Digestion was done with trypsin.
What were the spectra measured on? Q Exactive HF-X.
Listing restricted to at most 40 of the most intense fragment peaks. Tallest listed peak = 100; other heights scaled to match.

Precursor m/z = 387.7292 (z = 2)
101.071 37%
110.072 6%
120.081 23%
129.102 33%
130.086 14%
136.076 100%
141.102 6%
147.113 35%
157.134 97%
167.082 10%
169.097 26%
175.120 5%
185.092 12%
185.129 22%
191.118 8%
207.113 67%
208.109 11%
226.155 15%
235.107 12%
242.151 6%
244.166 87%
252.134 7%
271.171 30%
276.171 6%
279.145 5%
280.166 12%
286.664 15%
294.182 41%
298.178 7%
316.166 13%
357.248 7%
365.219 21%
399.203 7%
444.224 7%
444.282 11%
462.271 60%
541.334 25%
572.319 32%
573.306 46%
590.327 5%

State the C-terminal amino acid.
K, that is, lysine.

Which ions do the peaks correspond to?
[(147.113, "y1 +K"), (294.182, "y2 +F"), (365.219, "y3 +A"), (462.271, "y4 +P"), (590.327, "y5 +Q"), (185.129, "b2 +AL"), (129.102, "y1-H2O"), (130.086, "y1-NH3"), (276.171, "y2-H2O"), (573.306, "y5-NH3"), (157.134, "a2"), (316.166, "internal PAF"), (444.224, "internal QPAF"), (101.071, "imm. Q"), (120.081, "imm. F")]

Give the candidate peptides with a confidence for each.
ALQPAFK
Posterior probability: 99%

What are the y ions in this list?
y1, y2, y3, y4 and y5.

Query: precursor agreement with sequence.
m/z calculated: 387.7291. Resulting error: +0.4 ppm.